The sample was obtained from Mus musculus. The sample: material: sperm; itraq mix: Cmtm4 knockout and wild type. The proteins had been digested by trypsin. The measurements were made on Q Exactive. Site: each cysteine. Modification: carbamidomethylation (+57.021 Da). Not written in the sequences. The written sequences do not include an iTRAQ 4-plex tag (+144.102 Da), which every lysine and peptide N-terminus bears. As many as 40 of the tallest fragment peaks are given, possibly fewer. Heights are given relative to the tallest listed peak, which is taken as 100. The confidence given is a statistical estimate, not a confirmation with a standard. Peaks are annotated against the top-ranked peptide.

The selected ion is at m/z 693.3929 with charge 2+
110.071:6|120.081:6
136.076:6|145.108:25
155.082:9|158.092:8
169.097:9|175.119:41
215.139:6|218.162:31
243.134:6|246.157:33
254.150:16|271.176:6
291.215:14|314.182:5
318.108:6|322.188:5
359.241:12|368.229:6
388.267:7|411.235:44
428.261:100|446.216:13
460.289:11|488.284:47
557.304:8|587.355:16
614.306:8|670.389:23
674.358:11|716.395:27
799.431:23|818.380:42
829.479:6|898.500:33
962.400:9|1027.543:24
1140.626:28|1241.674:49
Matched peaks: 145.108 is cleaved tag | 155.082 is internal PG | 158.092 is y1-NH3 | 175.119 is y1 | 215.139 is internal LE-CO | 218.162 is a1 | 243.134 is internal LE | 246.157 is b1 | 254.150 is internal PGV | 314.182 is y3-NH3 | 359.241 is b2 | 411.235 is y4-NH3 | 428.261 is y4 | 460.289 is a3 | 488.284 is b3 | 557.304 is y5 | 587.355 is b4 | 670.389 is y6 | 716.395 is b5 | 799.431 is y7 | 829.479 is b6 | 898.500 is y8 | 1027.543 is y9 | 1140.626 is y10
Sequence: TLEVEIEPGVR - very strong, 99%
Matched intensity: 74% | Bond coverage: 8 of 10 | From protein: DnaJ homolog subfamily B member 11 (Dnajb11, Q99KV1) | Position in protein: 207-217 | Protein's organism: Mus musculus